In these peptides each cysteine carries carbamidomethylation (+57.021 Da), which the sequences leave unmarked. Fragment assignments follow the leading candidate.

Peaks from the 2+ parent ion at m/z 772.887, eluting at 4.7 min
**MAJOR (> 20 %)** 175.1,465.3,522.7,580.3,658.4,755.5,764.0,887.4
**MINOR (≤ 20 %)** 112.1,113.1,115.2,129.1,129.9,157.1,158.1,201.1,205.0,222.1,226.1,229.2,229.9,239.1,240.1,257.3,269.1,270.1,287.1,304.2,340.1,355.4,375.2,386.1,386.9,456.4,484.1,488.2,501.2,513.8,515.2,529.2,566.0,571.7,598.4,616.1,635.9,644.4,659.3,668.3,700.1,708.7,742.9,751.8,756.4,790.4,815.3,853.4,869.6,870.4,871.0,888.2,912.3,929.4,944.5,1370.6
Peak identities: y1-H2O at 157.1, y1-NH3 at 158.1, y1 at 175.1, a2 at 229.2, b2-H2O at 239.1, b2-NH3 at 240.1, b2 at 257.3, y2-NH3 at 287.1, y2 at 304.2, y3 at 375.2, b3 at 386.1, y8 2+ at 465.3, b4-NH3 at 484.1, y4 at 488.2, b4 at 501.2, y9-H2O 2+ at 513.8, y9 2+ at 522.7, y10-H2O 2+ or y10-NH3 2+ at 571.7, y10 2+ at 580.3, b5 at 616.1, y6 at 658.4, y6 13C at 659.3, y12 2+ at 708.7, precursor-H2O 2+ at 764.0, b7 at 887.4, b7 13C at 888.2, b8 at 944.5, b12 at 1370.6
Proposed peptide: KQEDDRDGLLAER
Est. probability: 99%
Other candidates: none in contention
PTMs: none
Chemical formula: C62H105N21O25
Monoisotopic mass: 1543.7590 Da
Intensity explained: 70%
Cleavages seen: 11 of 12
Precursor neutral mass: 1543.759 Da
Residues the ladder does not order: R6-D7

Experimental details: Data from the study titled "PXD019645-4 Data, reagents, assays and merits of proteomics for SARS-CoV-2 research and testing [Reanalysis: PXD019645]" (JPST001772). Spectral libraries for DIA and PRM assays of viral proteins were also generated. Peptides were produced with trypsin as the protease. Mass spectrometer: Orbitrap Fusion Lumos. The fragment scans are low resolution (about ±0.5 m/z).